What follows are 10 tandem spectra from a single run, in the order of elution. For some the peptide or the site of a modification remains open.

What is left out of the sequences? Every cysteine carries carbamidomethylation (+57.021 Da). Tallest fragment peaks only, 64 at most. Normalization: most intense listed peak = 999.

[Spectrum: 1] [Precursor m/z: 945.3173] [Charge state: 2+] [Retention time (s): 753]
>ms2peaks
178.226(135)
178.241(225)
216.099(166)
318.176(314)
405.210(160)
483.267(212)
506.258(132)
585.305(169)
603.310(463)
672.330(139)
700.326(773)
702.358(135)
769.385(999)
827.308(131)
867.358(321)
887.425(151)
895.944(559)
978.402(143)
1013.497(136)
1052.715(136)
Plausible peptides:
* SQS[+79.9663]S[+79.9663]DTEQPS[+79.9663]PTSGGGK: about even, 50%
* SQS[+79.9663]SDT[+79.9663]EQPS[+79.9663]PTSGGGK: less likely, 15%
* SQSS[+79.9663]DT[+79.9663]EQPS[+79.9663]PTSGGGK: less likely, 15%
* something else: less likely, 20%
Too few site-determining ions to place the modification firmly.
Interpreted peaks under the best match: 216.099 -> b2 | 318.176 -> y4 | 405.210 -> y5 | 506.258 -> y6 | 585.305 -> y7-H2O | 603.310 -> y7 | 672.330 -> y8-H3PO4 | 769.385 -> y9-H3PO4 | 867.358 -> y9 | 978.402 -> y10-NH3

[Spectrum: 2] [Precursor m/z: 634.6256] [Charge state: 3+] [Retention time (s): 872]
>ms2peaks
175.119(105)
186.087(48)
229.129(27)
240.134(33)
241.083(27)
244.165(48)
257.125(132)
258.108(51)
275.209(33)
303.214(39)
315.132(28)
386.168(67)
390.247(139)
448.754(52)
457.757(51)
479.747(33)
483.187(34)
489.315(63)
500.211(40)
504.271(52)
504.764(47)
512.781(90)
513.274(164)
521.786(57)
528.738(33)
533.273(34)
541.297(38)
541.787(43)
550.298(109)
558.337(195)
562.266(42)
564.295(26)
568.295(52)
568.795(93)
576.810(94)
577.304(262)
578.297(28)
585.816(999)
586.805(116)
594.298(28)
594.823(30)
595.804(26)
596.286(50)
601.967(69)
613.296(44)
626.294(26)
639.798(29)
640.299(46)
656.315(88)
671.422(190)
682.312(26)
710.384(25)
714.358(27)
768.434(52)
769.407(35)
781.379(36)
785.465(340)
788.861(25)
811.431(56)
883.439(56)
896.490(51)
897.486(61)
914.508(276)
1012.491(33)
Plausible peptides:
* DGGENCEDKSPPGPASKR isolated at M+1: less likely, 20%
* KVSVEPQDS[+79.9663]HQDAQPR isolated at M+1: less likely, 10%
* something else: more likely than not, 70%
More than one sequence is compatible with the scan.
Interpreted peaks under the best match: 175.119 -> y1 | 303.214 -> y2 | 390.247 -> y3 | 448.754 -> y9++ | 558.337 -> y5 | 896.490 -> y9 | 897.486 -> y9 isotope

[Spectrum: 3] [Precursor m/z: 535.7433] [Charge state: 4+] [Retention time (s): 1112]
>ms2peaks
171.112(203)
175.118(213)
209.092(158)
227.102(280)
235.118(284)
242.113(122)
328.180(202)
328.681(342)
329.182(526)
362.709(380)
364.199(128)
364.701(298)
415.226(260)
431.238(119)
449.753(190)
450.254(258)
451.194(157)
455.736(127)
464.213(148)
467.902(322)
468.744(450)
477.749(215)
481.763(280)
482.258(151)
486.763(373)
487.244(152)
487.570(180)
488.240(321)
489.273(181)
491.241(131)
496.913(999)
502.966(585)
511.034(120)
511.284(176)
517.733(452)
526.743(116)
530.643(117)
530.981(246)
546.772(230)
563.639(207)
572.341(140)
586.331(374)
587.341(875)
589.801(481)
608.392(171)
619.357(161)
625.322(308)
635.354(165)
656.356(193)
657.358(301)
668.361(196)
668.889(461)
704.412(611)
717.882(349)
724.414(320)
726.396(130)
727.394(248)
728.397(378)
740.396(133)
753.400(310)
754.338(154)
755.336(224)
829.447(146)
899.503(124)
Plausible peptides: unknown

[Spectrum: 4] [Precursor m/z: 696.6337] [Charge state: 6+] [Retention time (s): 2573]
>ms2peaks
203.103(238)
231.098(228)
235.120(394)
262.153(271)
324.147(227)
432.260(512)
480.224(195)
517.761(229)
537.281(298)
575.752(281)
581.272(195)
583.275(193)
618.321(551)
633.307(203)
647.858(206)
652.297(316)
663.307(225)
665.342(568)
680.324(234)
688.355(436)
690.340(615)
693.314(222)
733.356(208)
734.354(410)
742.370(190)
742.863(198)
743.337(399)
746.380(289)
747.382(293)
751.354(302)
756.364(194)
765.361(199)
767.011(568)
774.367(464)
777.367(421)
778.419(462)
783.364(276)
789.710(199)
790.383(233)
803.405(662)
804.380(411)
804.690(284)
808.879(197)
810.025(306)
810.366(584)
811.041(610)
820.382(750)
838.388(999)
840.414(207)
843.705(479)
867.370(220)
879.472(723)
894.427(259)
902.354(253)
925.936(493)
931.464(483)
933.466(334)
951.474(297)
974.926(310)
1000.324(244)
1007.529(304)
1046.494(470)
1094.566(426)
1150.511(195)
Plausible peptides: no peptide assigned

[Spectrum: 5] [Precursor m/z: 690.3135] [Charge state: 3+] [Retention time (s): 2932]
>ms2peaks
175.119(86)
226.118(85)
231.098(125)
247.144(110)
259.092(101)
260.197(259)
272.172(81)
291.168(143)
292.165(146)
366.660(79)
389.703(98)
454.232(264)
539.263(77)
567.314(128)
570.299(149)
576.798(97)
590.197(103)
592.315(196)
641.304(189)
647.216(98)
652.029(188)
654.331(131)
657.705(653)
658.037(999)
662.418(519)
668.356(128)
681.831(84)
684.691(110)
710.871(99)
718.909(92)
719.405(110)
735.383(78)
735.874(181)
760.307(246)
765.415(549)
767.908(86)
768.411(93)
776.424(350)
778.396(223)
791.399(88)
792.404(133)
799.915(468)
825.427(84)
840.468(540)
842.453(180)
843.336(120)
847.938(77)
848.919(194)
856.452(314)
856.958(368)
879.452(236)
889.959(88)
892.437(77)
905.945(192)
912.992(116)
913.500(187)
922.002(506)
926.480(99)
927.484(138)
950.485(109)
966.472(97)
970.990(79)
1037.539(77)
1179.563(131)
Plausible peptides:
* AHSVN[+0.9840]GIT[+79.9663]EEANPTIYSGK: more likely than not, 80%
* something else: less likely, 20%
Interpreted peaks: 291.168 -> y3 | 454.232 -> y4 | 567.314 -> y5 | 668.356 -> y6 | 765.415 -> y7 | 843.336 -> b8-H2O | 879.452 -> y8 | 950.485 -> y9

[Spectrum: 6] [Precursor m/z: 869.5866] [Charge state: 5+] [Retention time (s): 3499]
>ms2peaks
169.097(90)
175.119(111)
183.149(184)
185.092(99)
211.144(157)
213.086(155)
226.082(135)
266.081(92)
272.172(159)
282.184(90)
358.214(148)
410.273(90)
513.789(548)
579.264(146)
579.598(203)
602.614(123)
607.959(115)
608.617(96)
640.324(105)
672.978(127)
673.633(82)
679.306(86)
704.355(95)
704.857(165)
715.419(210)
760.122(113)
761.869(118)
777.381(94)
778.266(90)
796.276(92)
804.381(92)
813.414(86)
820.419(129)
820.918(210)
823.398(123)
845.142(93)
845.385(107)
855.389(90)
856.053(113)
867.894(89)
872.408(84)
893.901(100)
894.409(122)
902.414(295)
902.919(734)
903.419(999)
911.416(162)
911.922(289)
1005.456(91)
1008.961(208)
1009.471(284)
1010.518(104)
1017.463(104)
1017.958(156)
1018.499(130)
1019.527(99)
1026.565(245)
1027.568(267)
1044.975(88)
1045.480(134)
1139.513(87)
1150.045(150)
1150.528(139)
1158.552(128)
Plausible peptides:
* APSDDGSLKSSS[+79.9663]PTS[+79.9663]HWKPLAPDPSDDEHDPVDSISRPR isolated at M+1: less likely, 25%
* APSDDGSLKSSS[+79.9663]PT[+79.9663]SHWKPLAPDPSDDEHDPVDSISRPR isolated at M+1: less likely, 15%
* APSDDGSLKS[+79.9663]SS[+79.9663]PTSHWKPLAPDPSDDEHDPVDSISRPR isolated at M+1: less likely, 5%
* APSDDGSLKSS[+79.9663]S[+79.9663]PTSHWKPLAPDPSDDEHDPVDSISRPR isolated at M+1: less likely, 5%
* something else: about even, 50%
Too few site-determining ions to place the modification firmly.
Interpreted peaks under the best match: 169.097 -> b2 | 175.119 -> y1 | 272.172 -> y2 | 282.184 -> internal PLA | 358.214 -> y6++ | 513.789 -> y9++ | 704.355 -> y12++ | 704.857 -> y12++ isotope | 715.419 -> y6 | 761.869 -> y13++ | 902.414 -> y16-H2O++ | 902.919 -> y16-H2O++ isotope | 903.419 -> y16-H2O++ 2nd isotope | 911.416 -> y16++ | 911.922 -> y16++ isotope | 1017.463 -> y18++ | 1017.958 -> y18++ isotope | 1026.565 -> y9 | 1027.568 -> y9 isotope | 1045.480 -> b11

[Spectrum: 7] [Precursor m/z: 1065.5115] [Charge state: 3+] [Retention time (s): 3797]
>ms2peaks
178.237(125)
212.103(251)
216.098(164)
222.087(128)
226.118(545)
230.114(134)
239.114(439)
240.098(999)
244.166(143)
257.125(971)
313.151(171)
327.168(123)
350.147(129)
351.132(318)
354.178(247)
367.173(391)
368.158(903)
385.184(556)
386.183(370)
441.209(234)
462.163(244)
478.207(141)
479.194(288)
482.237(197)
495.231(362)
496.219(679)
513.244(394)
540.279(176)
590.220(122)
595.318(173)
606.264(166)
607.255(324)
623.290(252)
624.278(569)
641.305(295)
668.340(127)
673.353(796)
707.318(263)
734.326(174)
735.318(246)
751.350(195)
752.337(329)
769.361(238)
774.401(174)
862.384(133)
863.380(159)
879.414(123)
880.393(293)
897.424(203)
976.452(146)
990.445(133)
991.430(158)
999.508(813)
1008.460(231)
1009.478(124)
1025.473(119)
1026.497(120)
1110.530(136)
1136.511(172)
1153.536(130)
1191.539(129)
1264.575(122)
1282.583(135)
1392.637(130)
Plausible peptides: no peptide assigned

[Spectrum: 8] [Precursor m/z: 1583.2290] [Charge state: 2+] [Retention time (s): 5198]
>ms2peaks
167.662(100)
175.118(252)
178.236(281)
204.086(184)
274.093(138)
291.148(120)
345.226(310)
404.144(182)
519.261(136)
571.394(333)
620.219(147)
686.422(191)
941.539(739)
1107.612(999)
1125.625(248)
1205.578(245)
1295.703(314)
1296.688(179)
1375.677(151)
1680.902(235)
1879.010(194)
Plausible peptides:
* DTSSNDINGGVEPTPSTVSTPS[+79.9663]PSADLLGLR isolated at M+1: more likely than not, 70%
* DTSSNDIN[+0.9840]GGVEPT[+79.9663]PSTVSTPSPSADLLGLR: less likely, 10%
* DTSSNDINGGVEPTPSTVST[+79.9663]PSPSADLLGLR isolated at M+1: less likely, 5%
* something else: less likely, 15%
Source protein: AP-2 complex subunit alpha-1 (Ap2a1, P17426)
Interpreted peaks under the best match: 175.118 -> y1 | 345.226 -> y3 | 404.144 -> internal SSND | 571.394 -> y5 | 620.219 -> b6 | 686.422 -> y6 | 941.539 -> y9 | 1107.612 -> y11-H3PO4 | 1295.703 -> y13-H3PO4 | 1375.677 -> y13-H2O

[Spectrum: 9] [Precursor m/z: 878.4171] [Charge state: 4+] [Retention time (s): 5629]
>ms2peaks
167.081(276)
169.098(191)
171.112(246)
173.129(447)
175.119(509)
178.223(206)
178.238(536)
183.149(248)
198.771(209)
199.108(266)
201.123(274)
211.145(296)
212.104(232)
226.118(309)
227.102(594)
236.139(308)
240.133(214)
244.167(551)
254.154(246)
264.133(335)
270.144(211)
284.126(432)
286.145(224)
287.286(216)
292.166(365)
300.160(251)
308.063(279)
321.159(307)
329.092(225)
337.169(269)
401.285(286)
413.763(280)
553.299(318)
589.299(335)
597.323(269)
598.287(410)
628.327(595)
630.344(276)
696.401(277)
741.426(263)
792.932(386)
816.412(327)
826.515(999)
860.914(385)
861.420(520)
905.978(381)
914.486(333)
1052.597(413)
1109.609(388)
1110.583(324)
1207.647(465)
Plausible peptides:
* GLEPGVFT[+79.9663]LAEEDDEPEGPPGSPGPEPQTVLLR isolated at M+1: about even, 55%
* GLEPGVFTLAEEDDEPEGPPGS[+79.9663]PGPEPQTVLLR isolated at M+1: less likely, 30%
Too few site-determining ions to place the modification firmly.
Source protein: Anoctamin-8 (Ano8, Q6PB70)
Interpreted peaks under the best match: 171.112 -> b2 | 175.119 -> y1 | 284.126 -> internal EPG | 300.160 -> b3 | 401.285 -> y3 | 413.763 -> y7++ | 553.299 -> b6 | 792.932 -> y16-NH3++ | 826.515 -> y7 | 905.978 -> y18-NH3++ | 914.486 -> y18++ | 1052.597 -> y9

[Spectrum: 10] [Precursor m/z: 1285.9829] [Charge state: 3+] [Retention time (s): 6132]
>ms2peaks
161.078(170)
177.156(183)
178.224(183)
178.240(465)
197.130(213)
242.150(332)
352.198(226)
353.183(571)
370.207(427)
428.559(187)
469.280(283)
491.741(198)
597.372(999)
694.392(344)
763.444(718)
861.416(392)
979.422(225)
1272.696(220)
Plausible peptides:
* QLQVINAMIDPDGTLEALNNMGFPNAILPS[+79.9663]PPKQK isolated at M+1: about even, 45%
* something else: about even, 55%
Interpreted peaks: 242.150 -> b2 | 352.198 -> b3-H2O | 353.183 -> b3-NH3 | 370.207 -> b3 | 469.280 -> b4 | 597.372 -> y5 | 763.444 -> y7-H3PO4 | 861.416 -> y7 | 1272.696 -> y11

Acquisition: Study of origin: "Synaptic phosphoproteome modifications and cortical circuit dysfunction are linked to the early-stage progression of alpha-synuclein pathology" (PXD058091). Sample: Mus musculus. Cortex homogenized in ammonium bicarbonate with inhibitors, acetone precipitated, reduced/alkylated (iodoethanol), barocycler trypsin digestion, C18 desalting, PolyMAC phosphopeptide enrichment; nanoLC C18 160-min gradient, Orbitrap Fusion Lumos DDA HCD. Sample conditions: strain: C57; material: sensorimotor cortex homogenate; treatment: monomeric alpha-synuclein (control); time: 3 months post-injection; extract: phosphopeptide enrichment (PolyMAC). Peptides were produced with trypsin as the protease. Spectra were recorded on Orbitrap Fusion Lumos using HCD fragmentation.